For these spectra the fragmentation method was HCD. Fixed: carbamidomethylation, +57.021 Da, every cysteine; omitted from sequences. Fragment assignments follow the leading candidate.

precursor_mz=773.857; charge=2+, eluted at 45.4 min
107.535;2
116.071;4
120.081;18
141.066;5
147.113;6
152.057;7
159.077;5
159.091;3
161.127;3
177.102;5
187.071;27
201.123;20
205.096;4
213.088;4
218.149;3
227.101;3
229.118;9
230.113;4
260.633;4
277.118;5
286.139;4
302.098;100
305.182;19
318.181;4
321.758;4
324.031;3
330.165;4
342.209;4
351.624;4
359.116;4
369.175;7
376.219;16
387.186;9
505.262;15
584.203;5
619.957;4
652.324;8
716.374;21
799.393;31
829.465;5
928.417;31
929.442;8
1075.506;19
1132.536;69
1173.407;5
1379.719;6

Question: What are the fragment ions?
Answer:
- 120.081: imm F
- 147.113: y1
- 159.077: a2
- 177.102: internal GF-CO
- 187.071: b2
- 201.123: y2-NH3
- 205.096: internal GF
- 218.149: y2
- 229.118: internal DL
- 230.113: internal ASA
- 277.118: internal FE
- 286.139: internal DLG
- 302.098: b3
- 305.182: y3
- 318.181: internal LGF
- 376.219: y4
- 505.262: y5
- 652.324: y6
- 799.393: y7
- 1075.506: y9
- 1132.536: y10

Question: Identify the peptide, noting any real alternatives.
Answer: ADDLGFEFFEASAK
Chance of being right: 0.99

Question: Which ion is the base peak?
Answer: It is b3 at m/z 302.098: the first 3 residues (ADD), charge 1+.

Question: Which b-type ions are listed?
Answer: b2 and b3.

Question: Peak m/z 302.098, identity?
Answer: m/z 302.098 is b3: the first 3 residues (ADD), charge 1+.

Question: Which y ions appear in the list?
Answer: y1, y2, y3, y4, y5, y6, y7, y9 and y10.